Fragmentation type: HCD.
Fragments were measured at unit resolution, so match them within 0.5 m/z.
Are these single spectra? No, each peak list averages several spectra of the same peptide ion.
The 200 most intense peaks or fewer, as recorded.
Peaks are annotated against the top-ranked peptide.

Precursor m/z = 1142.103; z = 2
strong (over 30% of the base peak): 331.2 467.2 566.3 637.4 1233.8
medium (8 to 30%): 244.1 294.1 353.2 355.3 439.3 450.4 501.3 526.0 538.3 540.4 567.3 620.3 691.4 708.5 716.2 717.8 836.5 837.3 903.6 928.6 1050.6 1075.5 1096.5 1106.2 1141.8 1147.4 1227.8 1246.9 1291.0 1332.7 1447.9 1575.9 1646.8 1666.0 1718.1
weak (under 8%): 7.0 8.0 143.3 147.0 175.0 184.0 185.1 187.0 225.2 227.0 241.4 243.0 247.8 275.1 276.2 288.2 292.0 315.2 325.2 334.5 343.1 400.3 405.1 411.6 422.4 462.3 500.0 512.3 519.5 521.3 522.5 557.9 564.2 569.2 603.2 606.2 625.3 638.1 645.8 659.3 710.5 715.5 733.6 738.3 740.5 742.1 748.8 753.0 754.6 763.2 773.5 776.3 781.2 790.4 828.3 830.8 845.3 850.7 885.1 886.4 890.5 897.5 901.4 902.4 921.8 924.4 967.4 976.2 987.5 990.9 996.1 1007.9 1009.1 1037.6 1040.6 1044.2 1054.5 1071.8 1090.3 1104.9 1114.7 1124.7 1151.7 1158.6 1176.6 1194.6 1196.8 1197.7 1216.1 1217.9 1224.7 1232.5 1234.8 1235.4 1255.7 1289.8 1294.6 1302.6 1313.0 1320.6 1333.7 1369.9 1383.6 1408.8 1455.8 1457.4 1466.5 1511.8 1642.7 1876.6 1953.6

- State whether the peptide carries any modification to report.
  Yes. Mods: cyclisation to pyroglutamate on Q1.

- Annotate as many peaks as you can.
  y1 147.0, y2 244.1, y3 331.2, y5 501.3, y9 928.6, y10 1075.5, y12 1233.8, y13 1332.7, y14 1447.9, y15 1575.9, y16 1646.8, y17 1718.1, b2 225.2, b3 353.2, b4 467.2, b5 566.3, b6 637.4, b7 708.5, b8 836.5, b10 1050.6, b4-NH3 450.4, b6-NH3 620.3, b7-NH3 691.4, b16-H2O 1666.0, a3 325.2, a4 439.3, a5 538.3, b5 13C 567.3, y12 13C 1234.8, y13 13C 1333.7

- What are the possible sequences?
  Q[Gln->pyro-Glu]LQNVAAQDVSAFSQIVAVSPK [99%]

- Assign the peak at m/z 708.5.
  The signal at m/z 708.5 corresponds to b7, namely the first 7 residues (QLQNVAA), charge 1+.

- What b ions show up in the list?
  b2, b3, b4, b5, b6, b7, b8 and b10.

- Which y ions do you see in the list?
  y1, y2, y3, y5, y9, y10, y12, y13, y14, y15, y16 and y17.

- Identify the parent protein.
  HTH-type transcriptional regulatory protein TyrR (tyrR, P07604), residues 191 to 212.